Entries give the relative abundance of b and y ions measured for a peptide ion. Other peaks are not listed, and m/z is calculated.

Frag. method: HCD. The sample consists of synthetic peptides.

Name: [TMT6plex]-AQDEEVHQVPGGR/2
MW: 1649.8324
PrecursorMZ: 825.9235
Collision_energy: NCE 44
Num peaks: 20
175.119 32 y1
232.140 6 y2
289.162 6 y3
301.207 49 b1
386.215 100 y4
429.266 20 b2
485.283 26 y5
519.756 11 b7^2
544.293 51 b3
583.786 7 b8^2
613.342 11 y6
673.335 28 b4
750.401 17 y7
802.378 69 b5
849.469 8 y8
901.446 49 b6
978.512 5 y9
1038.505 10 b7
1107.554 10 y10
1166.564 6 b8

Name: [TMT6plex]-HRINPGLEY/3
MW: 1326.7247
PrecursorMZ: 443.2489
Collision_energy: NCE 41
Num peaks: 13
182.081 62 y1
262.169 14 b2^2
318.711 3 b3^2
367.229 33 b1
375.732 52 b4^2
424.259 26 b5^2
452.769 100 b6^2
509.311 9 b7^2
523.330 7 b2
573.833 2 b8^2
636.414 3 b3
750.457 16 b4
904.531 29 b6

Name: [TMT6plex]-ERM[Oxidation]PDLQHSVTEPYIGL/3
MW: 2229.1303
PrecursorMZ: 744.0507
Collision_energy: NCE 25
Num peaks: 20
132.102 3 y1
189.123 12 y2
302.207 15 y3
437.718 3 b5^2
558.290 2 y10^2
562.324 23 y5
622.320 5 y11^2
626.819 5 b8^2
670.335 4 b9^2
678.862 2 y12^2
691.366 6 y6
719.869 13 b10^2
770.393 9 b11^2
792.414 1 y7
834.914 94 b12^2
874.429 2 b5
883.441 4 b13^2
964.972 100 b14^2
1021.514 17 b15^2
1050.025 6 b16^2

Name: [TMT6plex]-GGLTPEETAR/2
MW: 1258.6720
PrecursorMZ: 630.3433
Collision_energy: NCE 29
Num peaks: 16
175.119 65 y1
246.156 4 y2
287.192 12 b1
344.213 10 b2
347.204 66 y3
457.297 25 b3
476.246 66 y4
558.345 100 b4
702.342 41 y6
784.440 66 b6
803.389 22 y7
913.483 67 b7
916.473 5 y8
973.495 14 y9
1014.531 24 b8
1085.568 38 b9

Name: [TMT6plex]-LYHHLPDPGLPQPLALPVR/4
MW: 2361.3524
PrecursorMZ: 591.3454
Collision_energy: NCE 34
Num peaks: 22
175.119 4 y1
343.254 1 b1
371.240 11 y3
383.253 21 y7^2
390.721 15 b4^2
447.263 19 b5^2
484.324 9 y4
495.808 6 y9^2
506.318 3 b2
553.303 32 b7^2
555.361 36 y5
630.340 49 b9^2
643.377 10 b3
668.445 13 y6
686.882 83 b10^2
735.409 2 b11^2
765.498 100 y7
780.435 13 b4
799.438 19 b12^2
893.519 33 b5
990.609 4 y9
1105.599 6 b7

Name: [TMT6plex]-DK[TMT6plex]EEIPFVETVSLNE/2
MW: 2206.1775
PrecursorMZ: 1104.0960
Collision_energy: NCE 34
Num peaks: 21
148.060 2 y1
262.103 24 y2
345.197 12 b1
375.187 3 y3
462.219 3 y4
659.376 100 b7^2
702.455 3 b2
708.911 72 b8^2
773.432 84 b9^2
823.956 48 b10^2
831.498 8 b3
873.490 6 b11^2
917.006 9 b12^2
960.540 41 b4
1030.569 1 b14^2
1073.624 52 b5
1170.677 1 b6
1317.745 10 b7
1416.814 6 b8
1545.856 5 b9
1646.904 2 b10

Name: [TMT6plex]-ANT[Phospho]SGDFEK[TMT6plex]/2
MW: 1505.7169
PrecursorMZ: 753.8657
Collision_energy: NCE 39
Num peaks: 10
301.207 85 b1
376.276 95 y1
415.250 64 b2
505.318 24 y2
652.387 100 y3
767.414 10 y4
824.435 26 y5
855.345 8 b6
911.467 51 y6
1131.456 2 b8

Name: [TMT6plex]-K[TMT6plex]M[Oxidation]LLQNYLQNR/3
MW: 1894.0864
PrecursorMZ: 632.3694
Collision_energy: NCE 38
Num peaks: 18
175.119 100 y1
289.162 24 y2
294.218 53 b1^2
367.735 19 b2^2
417.220 34 y3
424.277 32 b3^2
480.819 29 b4^2
530.305 44 y4
544.849 31 b5^2
587.428 24 b1
601.870 63 b6^2
683.402 24 b7^2
693.368 42 y5
739.944 10 b8^2
807.411 61 y6
935.469 55 y7
1048.553 40 y8
1161.637 21 y9

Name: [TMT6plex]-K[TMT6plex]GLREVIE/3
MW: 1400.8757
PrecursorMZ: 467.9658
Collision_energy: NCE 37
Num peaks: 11
148.060 100 y1
261.145 45 y2
294.218 15 b1^2
322.728 20 b2^2
379.270 60 b3^2
457.321 15 b4^2
521.842 85 b5^2
571.377 65 b6^2
627.919 15 b7^2
645.357 5 y5
815.462 25 y7

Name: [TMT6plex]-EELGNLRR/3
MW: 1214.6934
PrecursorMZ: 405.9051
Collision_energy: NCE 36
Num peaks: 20
166.114 1 y2^2
175.119 57 y1
222.656 5 y3^2
279.677 2 y4^2
308.188 5 y5^2
331.220 13 y2
359.213 43 b1
364.730 31 y6^2
429.251 17 y7^2
444.304 3 y3
488.255 100 b2
521.298 11 b7^2
558.347 1 y4
601.339 12 b3
615.369 7 y5
658.361 18 b4
728.453 2 y6
772.404 11 b5
857.495 4 y7
885.488 4 b6

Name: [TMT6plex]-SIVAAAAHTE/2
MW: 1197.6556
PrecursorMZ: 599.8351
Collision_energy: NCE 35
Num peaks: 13
148.060 4 y1
249.108 10 y2
317.202 6 b1
386.167 24 y3
430.286 10 b2
457.204 4 y4
475.785 25 b8^2
526.309 28 b9^2
528.241 1 y5
529.355 19 b3
671.429 48 b5
742.466 73 b6
813.503 100 b7

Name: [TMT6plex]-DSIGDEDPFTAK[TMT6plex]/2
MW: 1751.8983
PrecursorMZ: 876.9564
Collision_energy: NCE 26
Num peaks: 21
345.197 16 b1
376.276 17 y1
432.229 7 b2
447.313 9 y2
545.313 12 b3
548.361 7 y3
602.335 4 b4
695.429 1 y4
717.362 31 b5
792.482 100 y5
846.404 8 b6
907.509 7 y6
961.431 87 b7
1036.551 18 y7
1151.578 2 y8
1205.552 2 b9
1208.600 9 y9
1306.600 2 b10
1321.684 2 y10
1377.637 4 b11
1408.716 7 y11